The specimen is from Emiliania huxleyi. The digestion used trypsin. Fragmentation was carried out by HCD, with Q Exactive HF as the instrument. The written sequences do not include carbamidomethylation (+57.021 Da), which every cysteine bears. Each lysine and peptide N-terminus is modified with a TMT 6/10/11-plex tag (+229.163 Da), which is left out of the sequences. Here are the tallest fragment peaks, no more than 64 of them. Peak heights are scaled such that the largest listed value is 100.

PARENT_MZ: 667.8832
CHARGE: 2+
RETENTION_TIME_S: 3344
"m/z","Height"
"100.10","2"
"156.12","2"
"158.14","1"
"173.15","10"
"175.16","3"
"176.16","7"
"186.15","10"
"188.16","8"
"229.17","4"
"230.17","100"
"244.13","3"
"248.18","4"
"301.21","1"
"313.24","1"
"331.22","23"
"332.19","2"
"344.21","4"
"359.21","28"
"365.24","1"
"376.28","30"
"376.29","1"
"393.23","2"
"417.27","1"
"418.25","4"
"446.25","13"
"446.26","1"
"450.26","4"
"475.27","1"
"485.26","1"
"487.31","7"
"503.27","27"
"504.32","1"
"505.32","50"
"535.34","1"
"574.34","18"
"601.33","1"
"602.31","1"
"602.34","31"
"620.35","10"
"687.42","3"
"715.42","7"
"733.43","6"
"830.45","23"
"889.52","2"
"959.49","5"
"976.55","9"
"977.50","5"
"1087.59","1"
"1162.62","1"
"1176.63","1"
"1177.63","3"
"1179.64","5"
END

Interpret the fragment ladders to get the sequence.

Converting the precursor at m/z 667.8832 (2+) to neutral mass gives 1333.752 Da.

The y series is read from the C-terminus and starts from water plus a proton (19.018):
y1 376.28: +357.26 = K(+229.16)
y2 505.32: +129.04 = E
y3 620.35: +115.03 = D
y4 733.43: +113.08 = L/I
y ion 889.52: +156.09 = possibly R, or G + V
y ion 976.55: +87.03 = S
Intact peptide (MH+) less the final y ion: 358.21 = E with the terminal +229.16

b ladder, read from the N-terminal end, beginning with a proton (1.007):
b1 359.21: +358.20 = E with the terminal +229.16
b2 446.25: +87.04 = S
b3 503.27: +57.02 = G
b4 602.34: +99.07 = V
b5 715.42: +113.08 = L/I
b6 830.45: +115.03 = D
b7 959.49: +129.04 = E
From the last b ion to the whole peptide (MH+, less water): 357.26 = K(+229.16)

The sequence assigned to this spectrum is ESGVIDEK, and its computed mass is 1333.749 Da. The mass differences alone cannot distinguish L from I.

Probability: 0.99
Peaks accounted for: y1 (376.28); y2 (505.32); y3 (620.35); y4 (733.43); y6 (889.52); y7 (976.55); b1 (359.21); b2 (446.25); b3 (503.27); b4 (602.34); b5 (715.42); b6 (830.45); b7 (959.49); y2-18 (487.31); b3-18 (485.26); a1 (331.22); a2 (418.25); a3 (475.27); a4 (574.34); a5 (687.42); internal SGV (244.13); whole tag (230.17)